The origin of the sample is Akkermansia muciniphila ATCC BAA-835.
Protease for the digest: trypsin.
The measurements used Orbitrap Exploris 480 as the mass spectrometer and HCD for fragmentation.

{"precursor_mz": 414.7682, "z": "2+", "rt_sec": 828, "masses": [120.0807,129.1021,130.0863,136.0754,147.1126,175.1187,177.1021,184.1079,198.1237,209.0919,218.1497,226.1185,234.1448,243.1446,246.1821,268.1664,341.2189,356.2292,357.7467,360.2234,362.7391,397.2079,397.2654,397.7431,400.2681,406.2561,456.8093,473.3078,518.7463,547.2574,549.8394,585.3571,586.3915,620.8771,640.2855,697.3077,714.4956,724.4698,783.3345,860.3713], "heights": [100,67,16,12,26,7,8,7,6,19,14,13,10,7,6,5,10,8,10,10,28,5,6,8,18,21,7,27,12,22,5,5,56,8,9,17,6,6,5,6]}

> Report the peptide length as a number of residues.
It has 7 residues.

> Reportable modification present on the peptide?
Nope.

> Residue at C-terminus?
K, that is, lysine.

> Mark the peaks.
129.1021 y1-H2O | 130.0863 y1-NH3 | 147.1126 y1 | 226.1185 b2-NH3 | 243.1446 b2 | 246.1821 y2 | 341.2189 int LLN | 356.2292 b3 | 357.7467 y6(2+) | 360.2234 y3 | 406.2561 parent-NH3(2+) | 473.3078 y4 | 586.3915 y5

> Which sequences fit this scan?
1) NKLLNVK, probability 99%

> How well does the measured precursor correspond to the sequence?
The calculated value is m/z 414.7687, and the resulting error is -1.3 ppm.

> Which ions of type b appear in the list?
b2 and b3.

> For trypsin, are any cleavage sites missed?
1, C-terminal to K2.